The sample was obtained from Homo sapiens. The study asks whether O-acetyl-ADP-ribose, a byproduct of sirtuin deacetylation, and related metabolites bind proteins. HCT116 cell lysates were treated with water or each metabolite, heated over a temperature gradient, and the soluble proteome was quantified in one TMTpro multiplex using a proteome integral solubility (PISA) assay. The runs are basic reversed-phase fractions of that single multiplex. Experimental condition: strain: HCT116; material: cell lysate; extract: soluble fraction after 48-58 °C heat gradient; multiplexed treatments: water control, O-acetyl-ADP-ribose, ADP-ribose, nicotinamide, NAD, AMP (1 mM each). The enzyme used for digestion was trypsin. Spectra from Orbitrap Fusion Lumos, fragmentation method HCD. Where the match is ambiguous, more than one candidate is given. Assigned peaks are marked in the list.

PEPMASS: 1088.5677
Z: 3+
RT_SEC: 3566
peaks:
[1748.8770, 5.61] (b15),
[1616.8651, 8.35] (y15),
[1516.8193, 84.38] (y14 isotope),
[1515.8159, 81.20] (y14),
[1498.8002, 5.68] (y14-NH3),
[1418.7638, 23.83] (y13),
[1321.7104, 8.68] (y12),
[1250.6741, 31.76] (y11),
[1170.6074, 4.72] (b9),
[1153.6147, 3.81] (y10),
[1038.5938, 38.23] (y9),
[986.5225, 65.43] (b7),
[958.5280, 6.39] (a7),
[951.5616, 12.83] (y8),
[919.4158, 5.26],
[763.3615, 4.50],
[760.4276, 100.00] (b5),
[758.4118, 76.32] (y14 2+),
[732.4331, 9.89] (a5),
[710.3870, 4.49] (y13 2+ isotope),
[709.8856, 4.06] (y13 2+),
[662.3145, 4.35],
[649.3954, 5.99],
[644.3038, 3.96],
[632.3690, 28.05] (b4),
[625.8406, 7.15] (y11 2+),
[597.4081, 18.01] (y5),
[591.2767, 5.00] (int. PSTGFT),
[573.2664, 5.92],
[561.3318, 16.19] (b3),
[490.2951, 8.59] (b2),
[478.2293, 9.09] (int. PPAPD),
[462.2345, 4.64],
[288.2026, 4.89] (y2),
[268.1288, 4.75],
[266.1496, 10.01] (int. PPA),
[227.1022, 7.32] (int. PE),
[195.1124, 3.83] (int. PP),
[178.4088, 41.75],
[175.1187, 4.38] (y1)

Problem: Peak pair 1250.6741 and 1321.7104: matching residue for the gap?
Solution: Gap of 71.0363 observed, consistent with residue mass 71.0371 for alanine (A).

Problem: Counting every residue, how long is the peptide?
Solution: 29 residues in total.

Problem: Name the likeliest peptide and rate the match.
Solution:
  [+304.2071]-GQAAQPEPSTGFTATPPAPDSPQEPLVLR (confidence 0.99)

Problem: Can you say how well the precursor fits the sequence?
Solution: The error is +0.6 ppm, given a calculated m/z of 1088.5671.

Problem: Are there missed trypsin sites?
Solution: Missed sites: 0.

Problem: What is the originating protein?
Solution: Transmembrane and ubiquitin-like domain-containing protein 1 (TMUB1, Q9BVT8), residues 78 to 106.